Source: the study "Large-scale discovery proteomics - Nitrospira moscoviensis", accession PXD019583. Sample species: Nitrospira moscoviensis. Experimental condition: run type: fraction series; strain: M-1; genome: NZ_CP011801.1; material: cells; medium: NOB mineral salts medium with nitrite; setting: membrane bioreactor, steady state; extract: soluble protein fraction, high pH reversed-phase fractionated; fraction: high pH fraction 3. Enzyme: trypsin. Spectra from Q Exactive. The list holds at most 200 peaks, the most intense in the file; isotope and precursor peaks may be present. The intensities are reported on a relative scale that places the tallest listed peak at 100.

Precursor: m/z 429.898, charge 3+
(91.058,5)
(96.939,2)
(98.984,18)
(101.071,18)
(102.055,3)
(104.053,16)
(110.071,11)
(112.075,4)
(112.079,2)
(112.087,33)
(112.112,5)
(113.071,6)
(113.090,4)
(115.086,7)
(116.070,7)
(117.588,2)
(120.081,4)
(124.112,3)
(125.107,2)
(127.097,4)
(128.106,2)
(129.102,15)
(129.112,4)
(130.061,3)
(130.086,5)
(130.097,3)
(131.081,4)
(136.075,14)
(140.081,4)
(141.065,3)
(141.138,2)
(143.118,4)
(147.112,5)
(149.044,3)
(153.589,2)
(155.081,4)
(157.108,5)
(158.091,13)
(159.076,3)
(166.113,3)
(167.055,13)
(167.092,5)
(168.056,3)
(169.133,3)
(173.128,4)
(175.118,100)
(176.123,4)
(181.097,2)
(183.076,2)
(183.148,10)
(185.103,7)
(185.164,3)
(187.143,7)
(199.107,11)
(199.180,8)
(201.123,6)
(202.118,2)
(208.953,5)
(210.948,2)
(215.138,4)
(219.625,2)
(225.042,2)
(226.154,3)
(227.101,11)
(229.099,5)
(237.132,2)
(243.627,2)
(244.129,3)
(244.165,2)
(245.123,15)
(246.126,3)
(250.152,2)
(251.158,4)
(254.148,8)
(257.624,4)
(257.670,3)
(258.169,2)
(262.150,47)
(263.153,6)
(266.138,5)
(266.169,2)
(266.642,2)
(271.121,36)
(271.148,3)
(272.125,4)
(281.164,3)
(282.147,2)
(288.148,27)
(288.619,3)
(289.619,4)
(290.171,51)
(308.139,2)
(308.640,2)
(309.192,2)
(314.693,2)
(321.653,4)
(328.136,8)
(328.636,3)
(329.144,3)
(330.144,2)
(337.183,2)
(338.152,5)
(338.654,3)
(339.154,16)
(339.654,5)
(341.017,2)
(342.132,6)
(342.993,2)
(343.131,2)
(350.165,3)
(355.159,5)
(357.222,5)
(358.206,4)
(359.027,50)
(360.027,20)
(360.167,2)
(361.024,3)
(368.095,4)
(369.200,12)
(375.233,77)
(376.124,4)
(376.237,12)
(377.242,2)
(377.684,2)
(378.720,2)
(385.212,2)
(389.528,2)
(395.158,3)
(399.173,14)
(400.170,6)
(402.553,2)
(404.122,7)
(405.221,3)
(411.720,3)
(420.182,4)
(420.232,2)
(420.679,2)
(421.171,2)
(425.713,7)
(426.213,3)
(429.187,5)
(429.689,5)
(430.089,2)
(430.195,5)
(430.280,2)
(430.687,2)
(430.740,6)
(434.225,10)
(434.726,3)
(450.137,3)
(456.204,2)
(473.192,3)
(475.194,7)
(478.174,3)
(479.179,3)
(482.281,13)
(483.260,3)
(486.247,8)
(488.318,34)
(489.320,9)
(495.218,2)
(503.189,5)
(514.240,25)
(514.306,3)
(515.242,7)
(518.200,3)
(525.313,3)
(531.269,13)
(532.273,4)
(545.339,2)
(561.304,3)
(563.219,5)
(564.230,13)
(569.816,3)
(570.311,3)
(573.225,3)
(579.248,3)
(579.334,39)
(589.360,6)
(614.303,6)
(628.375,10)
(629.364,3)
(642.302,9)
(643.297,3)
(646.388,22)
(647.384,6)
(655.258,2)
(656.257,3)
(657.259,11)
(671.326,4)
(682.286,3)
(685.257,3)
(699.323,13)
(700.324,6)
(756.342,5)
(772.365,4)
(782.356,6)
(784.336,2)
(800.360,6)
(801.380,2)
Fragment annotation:
m/z 175.118: y1 +R
m/z 262.150: y2 +S
m/z 375.233: y3 +I
m/z 488.318: y4 +L
m/z 589.360: y5 +T
m/z 646.388: y6 +G
m/z 288.148: b2 +MR
m/z 514.240: b4 +PE
m/z 257.624: b4++
m/z 642.302: b5 +Q
m/z 321.653: b5++
m/z 699.323: b6 +G
m/z 350.165: b6++
m/z 800.360: b7 +T
m/z 157.108: y1-H2O
m/z 158.091: y1-NH3
m/z 245.123: y2-NH3
m/z 357.222: y3-H2O
m/z 358.206: y3-NH3
m/z 628.375: y6-H2O
m/z 629.364: y6-NH3
m/z 314.693: y6-H2O++
m/z 378.720: y7-H2O++
m/z 569.816: y10-H2O++
m/z 570.311: y10-NH3++
m/z 271.121: b2-NH3
m/z 682.286: b6-NH3
m/z 782.356: b7-H2O
m/z 486.247: a4
m/z 614.303: a5
m/z 671.326: a6
m/z 131.081: int GT-CO
m/z 141.065: int GT-H2O
m/z 159.076: int GT
m/z 173.128: int IS-CO
m/z 187.143: int TL-CO
m/z 199.107: int PE-CO
m/z 201.123: int IS
m/z 215.138: int TL
m/z 227.101: int PE
m/z 355.159: int PEQ
m/z 101.071: immonium Q
m/z 102.055: immonium E
m/z 104.053: immonium M
m/z 112.087: immonium R-NH3
m/z 129.112: immonium R
m/z 113.090: immonium R-NH3 isotope
m/z 176.123: y1 isotope
m/z 246.126: y2-NH3 isotope
m/z 263.153: y2 isotope
m/z 272.125: b2-NH3 isotope
m/z 376.237: y3 isotope
m/z 377.242: y3 2nd isotope
m/z 489.320: y4 isotope
m/z 515.242: b4 isotope
m/z 700.324: b6 isotope
Best candidate: MRPEQGTLISR [confident]
Elemental formula: C53H94N18O17S | Calculated mass: 1286.6765 Da | Backbone bonds with an ion: 8 of 10 | Protein match: Sulfopyruvate decarboxylase, beta subunit (comE, A0A0K2G7V5) | Location: 1-11 | Species: Nitrospira moscoviensis | Measured neutral mass: 1286.672 Da